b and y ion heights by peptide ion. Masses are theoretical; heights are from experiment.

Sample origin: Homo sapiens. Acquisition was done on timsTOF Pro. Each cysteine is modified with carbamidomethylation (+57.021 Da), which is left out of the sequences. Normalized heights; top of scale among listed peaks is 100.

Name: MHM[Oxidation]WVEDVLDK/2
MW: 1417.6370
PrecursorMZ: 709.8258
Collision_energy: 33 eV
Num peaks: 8
375.224 38 y3
416.142 84 b3
589.319 70 y5
701.290 100 b5
718.362 73 y6
817.430 57 y7
830.332 51 b6
1003.509 41 y8

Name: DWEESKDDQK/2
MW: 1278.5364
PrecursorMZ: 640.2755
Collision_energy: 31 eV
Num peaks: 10
390.198 52 y3
431.156 73 b3
505.225 87 y4
560.199 38 b4
633.320 19 y5
720.352 47 y6
849.395 8 y7
978.437 55 y8
1005.380 100 b8
1133.438 46 b9

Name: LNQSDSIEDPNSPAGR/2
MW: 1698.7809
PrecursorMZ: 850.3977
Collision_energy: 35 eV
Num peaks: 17
356.193 57 b3
400.230 54 y4
443.225 55 b4
487.262 83 y5
558.252 38 b5
601.305 68 y6
645.284 71 b6
698.358 53 y7
758.368 27 b7
813.385 58 y8
887.411 29 b8
942.428 49 y9
1002.437 78 b9
1142.544 100 y11
1213.533 48 b11
1257.571 26 y12
1344.603 35 y13

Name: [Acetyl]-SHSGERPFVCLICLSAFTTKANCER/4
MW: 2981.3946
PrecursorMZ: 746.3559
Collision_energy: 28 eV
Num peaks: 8
520.251 90 b9++
713.351 43 b12++
793.359 81 b7
793.366 45 b13++
892.445 100 y15++
893.424 66 b15++
972.460 68 y16++
1039.496 36 b9

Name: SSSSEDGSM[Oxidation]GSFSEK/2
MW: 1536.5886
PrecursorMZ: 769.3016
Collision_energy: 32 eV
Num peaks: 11
478.178 89 b5
510.256 50 y4
593.205 75 b6
597.288 73 y5
654.309 63 y6
801.345 96 y7
888.377 69 y8
945.398 57 y9
1028.347 79 b11
1060.425 100 y10
1189.468 64 y11

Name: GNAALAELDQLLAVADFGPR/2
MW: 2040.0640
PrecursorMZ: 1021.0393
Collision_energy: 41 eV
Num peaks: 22
243.109 84 b3
272.172 100 y2
314.146 42 b4
329.193 84 y3
427.230 44 b5
476.262 27 y4
591.289 54 y5
627.310 66 b7
662.326 65 y6
740.394 90 b8
761.394 63 y7
832.431 59 y8
855.421 52 b9
945.515 69 y9
983.479 62 b10
1058.599 67 y10
1096.563 64 b11
1186.658 31 y11
1209.647 18 b12
1280.684 23 b13
1301.685 50 y12
1414.769 27 y13

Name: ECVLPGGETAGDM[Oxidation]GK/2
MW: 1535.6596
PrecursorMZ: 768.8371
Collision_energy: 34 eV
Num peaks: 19
290.081 61 b2
351.170 41 y3
389.149 48 b3
466.197 34 y4
502.233 47 b4
523.218 29 y5
594.255 60 y6
599.286 37 b5
656.307 30 b6
695.303 17 y7
824.345 37 y8
842.371 27 b8
881.367 62 y9
938.388 11 y10
943.419 26 b9
1014.456 26 b10
1035.441 100 y11
1148.525 29 y12
1247.594 16 y13

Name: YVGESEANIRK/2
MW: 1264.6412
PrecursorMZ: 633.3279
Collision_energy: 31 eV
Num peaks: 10
263.139 71 b2
320.160 36 b3
416.298 100 y3
449.203 48 b4
601.378 61 y5
665.278 58 b6
730.421 36 y6
817.453 55 y7
946.495 47 y8
1003.517 46 y9

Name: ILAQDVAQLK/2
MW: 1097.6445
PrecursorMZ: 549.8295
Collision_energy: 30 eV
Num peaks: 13
298.213 61 b3
388.255 73 y3
426.271 35 b4
459.293 43 y4
541.298 44 b5
558.361 46 y5
640.366 47 b6
673.388 42 y6
801.446 57 y7
839.462 45 b8
872.484 100 y8
952.546 5 b9
985.568 37 y9

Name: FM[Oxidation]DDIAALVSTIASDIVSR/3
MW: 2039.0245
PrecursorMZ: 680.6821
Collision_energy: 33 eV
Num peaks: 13
361.219 38 y3
474.303 36 y4
525.165 29 b4
638.249 12 b5
676.362 72 y6
709.286 26 b6
747.400 100 y7
780.323 33 b7
860.484 21 y8
893.407 24 b8
961.531 12 y9
1048.563 67 y10
1147.632 34 y11

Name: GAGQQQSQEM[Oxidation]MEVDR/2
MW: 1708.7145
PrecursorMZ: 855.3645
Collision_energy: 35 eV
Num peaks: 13
290.146 62 y2
389.214 55 y3
442.204 58 b5
518.257 57 y4
570.263 100 b6
649.297 53 y5
785.354 47 b8
796.333 24 y6
925.375 55 y7
1061.432 34 b10
1140.466 21 y9
1268.525 25 y10
1420.583 38 b13